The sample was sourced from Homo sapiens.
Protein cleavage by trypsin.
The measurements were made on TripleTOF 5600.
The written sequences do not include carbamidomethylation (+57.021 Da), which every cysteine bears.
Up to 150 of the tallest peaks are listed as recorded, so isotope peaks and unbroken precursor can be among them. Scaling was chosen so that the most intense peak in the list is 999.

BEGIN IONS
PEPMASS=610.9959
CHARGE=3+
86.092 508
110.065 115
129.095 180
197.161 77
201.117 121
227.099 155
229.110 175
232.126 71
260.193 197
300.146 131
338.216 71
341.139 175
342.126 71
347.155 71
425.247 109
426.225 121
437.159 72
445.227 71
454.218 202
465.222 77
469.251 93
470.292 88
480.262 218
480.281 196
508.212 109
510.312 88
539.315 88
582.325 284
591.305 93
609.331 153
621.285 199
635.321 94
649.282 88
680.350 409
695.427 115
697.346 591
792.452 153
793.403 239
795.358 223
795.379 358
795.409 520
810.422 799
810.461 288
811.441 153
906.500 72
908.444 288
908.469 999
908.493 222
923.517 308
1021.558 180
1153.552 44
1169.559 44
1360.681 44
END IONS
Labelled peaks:
internal-PE: 227.099
y4-NH3++: 232.126
y2: 260.193
y4: 480.281
y5-H2O: 591.305
y5: 609.331
y6: 680.350
b6: 697.346
b7-NH3: 793.403
y7: 795.379
b7: 810.422
b8-NH3: 906.500
y8: 908.469
b8: 923.517
y9: 1021.558
y12-NH3: 1360.681
Putative peptide: DLKPENLILDAEGYLK [99%]
Calculated mass: 1829.9775 Da; Backbone bonds with an ion: 8 of 15; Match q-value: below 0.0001; Organism: Homo sapiens; Measured neutral mass: 1829.966 Da; Stretches of unproven order: D1-N6, G13-Y14, L15-K16